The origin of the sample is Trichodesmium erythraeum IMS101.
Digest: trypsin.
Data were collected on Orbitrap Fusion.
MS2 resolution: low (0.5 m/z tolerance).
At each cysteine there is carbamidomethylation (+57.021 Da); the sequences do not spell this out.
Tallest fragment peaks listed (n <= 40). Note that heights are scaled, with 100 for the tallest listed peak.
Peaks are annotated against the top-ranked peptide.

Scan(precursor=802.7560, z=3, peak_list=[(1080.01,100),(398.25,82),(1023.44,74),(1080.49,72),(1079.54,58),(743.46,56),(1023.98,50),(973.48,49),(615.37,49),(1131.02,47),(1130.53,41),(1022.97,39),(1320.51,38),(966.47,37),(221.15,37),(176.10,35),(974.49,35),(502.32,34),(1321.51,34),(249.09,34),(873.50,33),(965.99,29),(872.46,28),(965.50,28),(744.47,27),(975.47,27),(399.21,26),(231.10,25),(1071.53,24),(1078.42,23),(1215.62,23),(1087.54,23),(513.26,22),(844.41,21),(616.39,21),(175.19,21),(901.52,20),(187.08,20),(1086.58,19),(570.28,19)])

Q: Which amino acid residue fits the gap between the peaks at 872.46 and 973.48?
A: The distance between the peaks is 101.02, which fits the residue mass of threonine (T), 101.05.

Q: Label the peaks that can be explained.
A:
175.19  y1
502.32  y4
615.37  y5
743.46  y6
872.46  y7
973.48  y8
1086.58  y9
1215.62  y10
844.41  y14(2+)
965.99  y16(2+)
1023.44  y17(2+)
1080.01  y18(2+)
1130.53  y19(2+)
249.09  b2
1078.42  b9
1320.51  b11
231.10  b2-H2O
221.15  a2
616.39  y5 isotope
744.47  y6 isotope
974.49  y8 isotope
1321.51  b11 isotope

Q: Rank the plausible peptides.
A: FTLDENSRDIEITEQILLTR
Est. probability: 0.99

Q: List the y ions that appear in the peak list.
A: y1, y4, y5, y6, y7, y8, y9, y10, y14, y16, y17, y18 and y19.

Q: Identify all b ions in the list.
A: b2, b9 and b11.

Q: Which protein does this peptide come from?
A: Hemolysin-type calcium-binding region (Tery_3467, Q10YW6), residues 346 to 365.